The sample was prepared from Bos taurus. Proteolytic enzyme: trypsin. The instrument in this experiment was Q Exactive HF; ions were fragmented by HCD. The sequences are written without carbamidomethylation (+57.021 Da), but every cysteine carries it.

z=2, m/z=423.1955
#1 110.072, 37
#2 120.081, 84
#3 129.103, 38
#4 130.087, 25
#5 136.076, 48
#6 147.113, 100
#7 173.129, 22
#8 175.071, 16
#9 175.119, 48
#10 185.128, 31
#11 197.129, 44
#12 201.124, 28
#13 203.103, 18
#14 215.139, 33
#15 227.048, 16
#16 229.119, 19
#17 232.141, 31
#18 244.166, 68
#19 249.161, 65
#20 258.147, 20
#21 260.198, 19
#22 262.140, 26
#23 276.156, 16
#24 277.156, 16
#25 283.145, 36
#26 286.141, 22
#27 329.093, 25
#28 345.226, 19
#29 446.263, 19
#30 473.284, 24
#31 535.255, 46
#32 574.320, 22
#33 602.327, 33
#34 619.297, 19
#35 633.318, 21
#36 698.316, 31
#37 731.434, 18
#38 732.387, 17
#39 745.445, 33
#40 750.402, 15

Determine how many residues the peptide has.
8 residues in total.

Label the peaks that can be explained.
147.113	y1
129.103	y1-H2O
262.140	y2
329.093	b3
130.087	y1-NH3
574.320	y6
446.263	y4

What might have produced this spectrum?
1) CQ(-nh3)GAALDK (90%)

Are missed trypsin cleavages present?
No.

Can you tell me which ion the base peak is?
Ion: y1. m/z: 147.113. Corresponds to the last residue (K), charge 1+.

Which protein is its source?
Malate dehydrogenase, cytoplasmic (MDH1, Q3T145), residues 111 to 118.

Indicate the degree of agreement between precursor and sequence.
The theoretical value, m/z 423.1947, yields a relative error of +1.8 ppm.